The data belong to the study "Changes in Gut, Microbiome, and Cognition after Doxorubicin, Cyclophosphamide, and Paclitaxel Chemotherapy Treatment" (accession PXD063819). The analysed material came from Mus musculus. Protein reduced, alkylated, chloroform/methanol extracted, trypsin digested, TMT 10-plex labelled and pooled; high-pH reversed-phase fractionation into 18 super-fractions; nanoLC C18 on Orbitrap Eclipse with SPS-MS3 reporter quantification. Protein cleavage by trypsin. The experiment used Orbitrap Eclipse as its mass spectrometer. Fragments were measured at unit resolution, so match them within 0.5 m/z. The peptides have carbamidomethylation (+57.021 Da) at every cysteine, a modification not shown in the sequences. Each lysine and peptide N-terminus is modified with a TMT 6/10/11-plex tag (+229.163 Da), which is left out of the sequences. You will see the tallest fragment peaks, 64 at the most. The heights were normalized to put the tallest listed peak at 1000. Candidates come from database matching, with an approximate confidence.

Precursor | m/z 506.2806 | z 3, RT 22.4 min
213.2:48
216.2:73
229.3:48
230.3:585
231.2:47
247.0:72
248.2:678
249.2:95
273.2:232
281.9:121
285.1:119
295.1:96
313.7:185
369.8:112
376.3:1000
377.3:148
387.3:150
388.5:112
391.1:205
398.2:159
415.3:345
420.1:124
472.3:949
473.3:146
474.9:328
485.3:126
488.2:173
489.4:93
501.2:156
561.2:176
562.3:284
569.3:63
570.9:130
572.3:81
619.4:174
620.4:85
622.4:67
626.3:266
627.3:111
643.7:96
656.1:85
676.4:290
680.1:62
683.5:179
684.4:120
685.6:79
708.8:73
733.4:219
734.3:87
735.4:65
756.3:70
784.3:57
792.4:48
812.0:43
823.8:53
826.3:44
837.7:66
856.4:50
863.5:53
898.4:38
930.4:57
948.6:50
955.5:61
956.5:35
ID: GGAGPGGTGGGWK
Confidence: confident
Modifications: only the fixed ones; Elemental formula: C61[13C]8H107N17[15N]2O19; Calculated mass: 1515.8200 Da; Precursor mass error: +0.0 ppm; Backbone bonds with an ion: 10 of 12; Protein: Golgi apparatus protein 1 (Glg1, Q61543); Measured neutral mass: 1515.820 Da
Explained peaks:
y1 +K 376.3
y2 +W 562.3
y2++ 281.9
y3 +G 619.4
y4 +G 676.4
y5 +G 733.4
y8 +GGT 948.6
y8++ 474.9
b3 +GGA 415.3
b4 +G 472.3
b5 +P 569.3
b6 +G 626.3
b6++ 313.7
b7 +G 683.5
b8 +T 784.3
b10 +GG 898.4
b11 +G 955.5
a3 387.3
y1 isotope 377.3
b4 isotope 473.3
y3 isotope 620.4
b6 isotope 627.3
y5 isotope 734.3
b11 isotope 956.5